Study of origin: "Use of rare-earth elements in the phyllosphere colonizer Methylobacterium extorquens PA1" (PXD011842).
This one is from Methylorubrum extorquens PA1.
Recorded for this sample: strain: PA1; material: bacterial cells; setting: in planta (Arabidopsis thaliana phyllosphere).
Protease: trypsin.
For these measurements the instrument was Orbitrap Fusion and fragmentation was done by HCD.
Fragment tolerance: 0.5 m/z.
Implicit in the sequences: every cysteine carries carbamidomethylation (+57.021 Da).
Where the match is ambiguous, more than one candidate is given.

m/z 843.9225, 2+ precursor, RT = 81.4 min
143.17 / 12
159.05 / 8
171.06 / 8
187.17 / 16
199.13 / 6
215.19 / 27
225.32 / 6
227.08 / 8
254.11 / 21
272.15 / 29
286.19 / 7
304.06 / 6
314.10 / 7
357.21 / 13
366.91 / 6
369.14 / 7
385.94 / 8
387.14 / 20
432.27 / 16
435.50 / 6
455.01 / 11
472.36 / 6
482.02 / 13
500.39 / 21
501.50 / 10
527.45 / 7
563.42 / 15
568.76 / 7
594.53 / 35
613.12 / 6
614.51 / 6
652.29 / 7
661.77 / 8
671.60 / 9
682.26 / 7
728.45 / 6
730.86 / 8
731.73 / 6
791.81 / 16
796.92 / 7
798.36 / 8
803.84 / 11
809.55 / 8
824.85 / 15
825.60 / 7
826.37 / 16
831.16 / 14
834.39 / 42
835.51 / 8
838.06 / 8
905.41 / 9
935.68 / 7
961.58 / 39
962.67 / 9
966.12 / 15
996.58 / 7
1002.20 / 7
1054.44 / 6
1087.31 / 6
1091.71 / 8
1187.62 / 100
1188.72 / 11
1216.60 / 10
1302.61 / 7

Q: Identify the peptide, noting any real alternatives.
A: LTGLDPEGLDLMAGER
Estimated confidence: 0.99

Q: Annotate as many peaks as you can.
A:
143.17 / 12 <unassigned>
159.05 / 8 <unassigned>
171.06 / 8 <unassigned>
187.17 / 16 <a2>
199.13 / 6 <unassigned>
215.19 / 27 <b2>
225.32 / 6 <unassigned>
227.08 / 8 <unassigned>
254.11 / 21 <b3-H2O>
272.15 / 29 <b3>
286.19 / 7 <y2-H2O>
304.06 / 6 <unassigned>
314.10 / 7 <unassigned>
357.21 / 13 <unassigned>
366.91 / 6 <unassigned>
369.14 / 7 <unassigned>
385.94 / 8 <unassigned>
387.14 / 20 <unassigned>
432.27 / 16 <y4>
435.50 / 6 <unassigned>
455.01 / 11 <unassigned>
472.36 / 6 <a5>
482.02 / 13 <unassigned>
500.39 / 21 <b5>
501.50 / 10 <unassigned>
527.45 / 7 <unassigned>
563.42 / 15 <y5>
568.76 / 7 <unassigned>
594.53 / 35 <y11++>
613.12 / 6 <unassigned>
614.51 / 6 <unassigned>
652.29 / 7 <unassigned>
661.77 / 8 <unassigned>
671.60 / 9 <unassigned>
682.26 / 7 <unassigned>
728.45 / 6 <unassigned>
730.86 / 8 <unassigned>
731.73 / 6 <unassigned>
791.81 / 16 <unassigned>
796.92 / 7 <unassigned>
798.36 / 8 <unassigned>
803.84 / 11 <unassigned>
809.55 / 8 <unassigned>
824.85 / 15 <unassigned>
825.60 / 7 <unassigned>
826.37 / 16 <unassigned>
831.16 / 14 <unassigned>
834.39 / 42 <unassigned>
835.51 / 8 <unassigned>
838.06 / 8 <unassigned>
905.41 / 9 <unassigned>
935.68 / 7 <unassigned>
961.58 / 39 <y9>
962.67 / 9 <y9 13C>
966.12 / 15 <unassigned>
996.58 / 7 <unassigned>
1002.20 / 7 <unassigned>
1054.44 / 6 <unassigned>
1087.31 / 6 <unassigned>
1091.71 / 8 <unassigned>
1187.62 / 100 <y11>
1188.72 / 11 <y11 13C>
1216.60 / 10 <unassigned>
1302.61 / 7 <y12>